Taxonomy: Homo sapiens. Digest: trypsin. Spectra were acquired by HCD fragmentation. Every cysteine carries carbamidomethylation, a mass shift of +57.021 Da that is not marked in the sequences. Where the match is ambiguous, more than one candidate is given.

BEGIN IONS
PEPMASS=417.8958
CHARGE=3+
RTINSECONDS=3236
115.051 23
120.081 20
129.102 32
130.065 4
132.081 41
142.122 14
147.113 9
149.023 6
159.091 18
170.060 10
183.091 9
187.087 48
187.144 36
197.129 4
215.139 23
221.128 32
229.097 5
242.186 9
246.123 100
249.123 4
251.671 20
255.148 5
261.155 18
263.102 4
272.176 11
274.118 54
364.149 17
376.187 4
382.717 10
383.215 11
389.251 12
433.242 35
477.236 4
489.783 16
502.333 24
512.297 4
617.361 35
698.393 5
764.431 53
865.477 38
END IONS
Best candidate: SWITFDLKNK
ID confidence: very strong
Mods: none
Calculated monoisotopic mass: 1250.6659 Da
Explained intensity: 76%
Bond coverage: 8 of 9
Measured neutral mass: 1250.666 Da
Order not shown by the fragments: S1-W2
Fragment annotation: 120.081 imm. F, 129.102 y1-18, 147.113 y1, 159.091 imm. W, 187.144 IT-28 internal, 197.129 IT-18 internal, 215.139 IT internal, 221.128 TF-28 internal, 242.186 LK internal, 246.123 a2, 249.123 TF internal, 251.671 y4^2+, 261.155 y2, 263.102 FD internal, 274.118 b2, 364.149 TFD internal, 376.187 FDL internal, 382.717 y6^2+, 389.251 y3, 433.242 y7^2+, 477.236 ITFD internal, 489.783 y8^2+, 502.333 y4, 617.361 y5, 764.431 y6, 865.477 y7